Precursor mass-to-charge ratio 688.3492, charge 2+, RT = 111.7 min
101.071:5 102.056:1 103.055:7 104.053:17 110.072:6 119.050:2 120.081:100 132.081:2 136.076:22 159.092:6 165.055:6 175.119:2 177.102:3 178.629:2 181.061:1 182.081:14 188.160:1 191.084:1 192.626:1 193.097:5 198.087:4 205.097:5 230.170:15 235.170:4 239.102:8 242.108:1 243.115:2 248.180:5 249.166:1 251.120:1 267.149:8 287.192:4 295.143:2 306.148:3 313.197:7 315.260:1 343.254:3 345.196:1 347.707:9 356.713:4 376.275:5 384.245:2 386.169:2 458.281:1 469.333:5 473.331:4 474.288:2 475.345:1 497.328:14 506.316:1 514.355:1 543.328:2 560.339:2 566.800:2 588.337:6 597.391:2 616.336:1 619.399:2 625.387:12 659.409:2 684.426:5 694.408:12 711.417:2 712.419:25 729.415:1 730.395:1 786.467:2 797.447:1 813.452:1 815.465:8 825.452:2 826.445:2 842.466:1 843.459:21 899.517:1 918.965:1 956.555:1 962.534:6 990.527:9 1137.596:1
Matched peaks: 120.08 -> imm(F) | 712.42 -> b5 | 136.08 -> imm(Y) | 843.46 -> b6 | 104.05 -> imm(M) | 230.17 -> cleaved tag | 497.33 -> b3 | 182.08 -> y1 | 625.39 -> b4 | 694.41 -> b5-H2O | 990.53 -> b7 | 267.15 -> int. FF-CO | 815.47 -> a6 | 239.10 -> y2 | 962.53 -> a7 | 101.07 -> imm(Q) | 205.10 -> int. FG | 684.43 -> a5 | 469.33 -> a3 | 287.19 -> b1 | 177.10 -> int. FG-CO | 825.45 -> b6-H2O | 384.25 -> b2 | 386.17 -> y3 | 597.39 -> a4 | 295.14 -> int. FF | 1137.60 -> b8
Assignment: [+229.1629]-GPIQSMFFGY (prob. 99%)
Formula: C63[13C]4H95N12[15N]O16S
Matched intensity: 71%
Cleavages seen: 9 of 9
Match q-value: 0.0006
Neutral mass: 1374.684 Da
Termini: one end was not made by the enzyme
Order taken from the database: none

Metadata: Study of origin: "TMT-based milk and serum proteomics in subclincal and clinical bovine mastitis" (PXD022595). This one is from Bos taurus. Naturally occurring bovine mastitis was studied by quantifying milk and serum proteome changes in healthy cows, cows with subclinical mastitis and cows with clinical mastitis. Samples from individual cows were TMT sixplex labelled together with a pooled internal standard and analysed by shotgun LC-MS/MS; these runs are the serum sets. Experimental condition: material: serum. Digestion: trypsin. Instrument used: Q Exactive.